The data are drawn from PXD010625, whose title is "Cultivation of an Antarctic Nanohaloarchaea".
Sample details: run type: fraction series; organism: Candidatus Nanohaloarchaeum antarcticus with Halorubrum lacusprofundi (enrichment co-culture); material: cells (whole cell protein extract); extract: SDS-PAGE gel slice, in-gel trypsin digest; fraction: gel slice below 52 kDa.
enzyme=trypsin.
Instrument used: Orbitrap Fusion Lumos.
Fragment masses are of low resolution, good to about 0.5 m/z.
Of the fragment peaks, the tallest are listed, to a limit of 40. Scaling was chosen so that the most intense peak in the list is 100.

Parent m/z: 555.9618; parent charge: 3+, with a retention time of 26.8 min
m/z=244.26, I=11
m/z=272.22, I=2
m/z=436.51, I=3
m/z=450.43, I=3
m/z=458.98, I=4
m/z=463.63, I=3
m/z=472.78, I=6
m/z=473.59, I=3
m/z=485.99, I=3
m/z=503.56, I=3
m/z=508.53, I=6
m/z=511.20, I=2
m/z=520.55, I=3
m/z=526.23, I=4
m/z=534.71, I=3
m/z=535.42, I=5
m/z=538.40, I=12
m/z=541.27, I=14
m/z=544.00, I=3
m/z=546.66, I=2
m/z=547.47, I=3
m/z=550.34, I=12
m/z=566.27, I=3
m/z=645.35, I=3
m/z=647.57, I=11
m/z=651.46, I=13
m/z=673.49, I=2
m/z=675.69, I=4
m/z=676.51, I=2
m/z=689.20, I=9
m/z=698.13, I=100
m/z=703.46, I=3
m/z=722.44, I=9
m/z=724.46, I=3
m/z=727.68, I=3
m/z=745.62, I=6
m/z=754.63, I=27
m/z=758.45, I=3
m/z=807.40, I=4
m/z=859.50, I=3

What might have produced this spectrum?
[+57.0215]-TLTYRDHAITYVR - 0.85

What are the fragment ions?
538.40,y4
651.46,y5
722.44,y6
859.50,y7
647.57,y10++
698.13,y11++
754.63,y12++
272.22,b2
807.40,b6
472.78,b7++
244.26,a2
689.20,y11-H2O++ or y11-NH3++
550.34,precursor-H2O+++

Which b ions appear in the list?
b2, b6 and b7.

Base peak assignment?
m/z 698.13 represents y11++, namely the last 11 residues (TYRDHAITYVR), charge 2+.

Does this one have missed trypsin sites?
No cut occurred after R5, so the count is 1.